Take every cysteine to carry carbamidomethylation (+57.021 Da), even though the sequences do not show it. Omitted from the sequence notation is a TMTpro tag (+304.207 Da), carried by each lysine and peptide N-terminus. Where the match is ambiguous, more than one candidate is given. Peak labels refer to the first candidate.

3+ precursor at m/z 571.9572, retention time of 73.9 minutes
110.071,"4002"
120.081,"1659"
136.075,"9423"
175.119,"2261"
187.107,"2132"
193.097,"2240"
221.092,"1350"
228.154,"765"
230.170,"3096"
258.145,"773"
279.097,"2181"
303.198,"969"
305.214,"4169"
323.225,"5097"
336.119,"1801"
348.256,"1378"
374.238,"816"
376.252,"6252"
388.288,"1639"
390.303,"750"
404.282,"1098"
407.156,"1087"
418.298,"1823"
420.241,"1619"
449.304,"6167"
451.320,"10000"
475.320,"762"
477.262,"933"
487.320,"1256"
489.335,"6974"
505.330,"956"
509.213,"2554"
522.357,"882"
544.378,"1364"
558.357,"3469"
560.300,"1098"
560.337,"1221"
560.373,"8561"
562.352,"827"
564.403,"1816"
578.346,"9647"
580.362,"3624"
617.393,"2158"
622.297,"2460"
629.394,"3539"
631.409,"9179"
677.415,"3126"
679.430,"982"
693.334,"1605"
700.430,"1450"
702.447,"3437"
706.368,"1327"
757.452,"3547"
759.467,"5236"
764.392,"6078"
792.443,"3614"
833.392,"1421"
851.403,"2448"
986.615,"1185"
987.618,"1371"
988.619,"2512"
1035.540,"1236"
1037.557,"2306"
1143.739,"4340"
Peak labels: 175.119 y1 +R | 509.213 y4 +SCS | 622.297 y5 +I | 693.334 y6 +A | 851.403 y8 +GT | 376.252 b1 +A | 489.335 b2 +L | 764.392 b4 +CD | 833.392 y8-H2O | 348.256 a1 | 305.214 tag ion
Best match: ALCDVGTAISCSR (confidence 99%)
Chemical formula: C63[13C]7H121N19[15N]2O24S2 | Calculated mass: 1712.8510 Da | Precursor error: -0.7 ppm | Explained intensity: 20% | Bond coverage: 8 of 12 | Protein's organism: Mus musculus | Precursor neutral mass: 1712.850 Da | Residues whose order the peaks leave open: C3-D4, G6-T7, S10-S12

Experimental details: The sample was taken from Mus musculus. Digest: trypsin. Spectrometer: Orbitrap Fusion Lumos.